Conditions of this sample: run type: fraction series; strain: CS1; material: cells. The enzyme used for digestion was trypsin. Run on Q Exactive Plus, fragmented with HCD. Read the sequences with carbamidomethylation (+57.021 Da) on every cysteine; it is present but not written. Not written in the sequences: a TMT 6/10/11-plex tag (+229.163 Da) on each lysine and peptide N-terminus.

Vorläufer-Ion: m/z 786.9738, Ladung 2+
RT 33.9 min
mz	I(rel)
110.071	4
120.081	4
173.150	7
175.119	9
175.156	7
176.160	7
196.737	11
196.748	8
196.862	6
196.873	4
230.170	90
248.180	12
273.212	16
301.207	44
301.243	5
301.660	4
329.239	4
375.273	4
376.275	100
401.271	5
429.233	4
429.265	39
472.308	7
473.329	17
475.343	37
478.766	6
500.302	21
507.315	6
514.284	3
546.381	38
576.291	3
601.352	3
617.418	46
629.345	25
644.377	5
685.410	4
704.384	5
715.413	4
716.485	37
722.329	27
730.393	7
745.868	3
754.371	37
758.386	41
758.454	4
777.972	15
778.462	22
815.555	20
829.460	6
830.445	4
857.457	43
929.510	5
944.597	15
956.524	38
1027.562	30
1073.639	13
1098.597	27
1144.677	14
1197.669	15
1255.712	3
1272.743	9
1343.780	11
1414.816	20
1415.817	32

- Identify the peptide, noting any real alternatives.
  AQAEEVVAAVK (prob. 99%)

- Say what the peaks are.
  376.275 = y1, 230.170 = intact tag, 617.418 = y4, 301.207 = b1, 857.457 = b6, 758.386 = b5, 429.265 = b2, 956.524 = b7, 546.381 = y3, 716.485 = y5, 475.343 = y2, 1027.562 = b8, 1098.597 = b9, 629.345 = b4, 778.462 = precursor-NH3++, 500.302 = b3, 815.555 = y6, 273.212 = a1, 1197.669 = b10, 777.972 = precursor-H2O++, 944.597 = y7, 1144.677 = y9, 1073.639 = y8, 1272.743 = y10, 472.308 = a3, 730.393 = a5, 829.460 = a6, 401.271 = a2, 1255.712 = y10-NH3, 601.352 = a4

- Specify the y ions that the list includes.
  y1, y2, y3, y4, y5, y6, y7, y8, y9 and y10.

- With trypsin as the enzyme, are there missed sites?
  Count: 0.

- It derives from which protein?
  HpcH/HpaI aldolase/citrate lyase domain-containing protein (DQK91_00890, A0A6P1ZMJ4), residues 241 to 251; number of other genes with the same peptide: 1.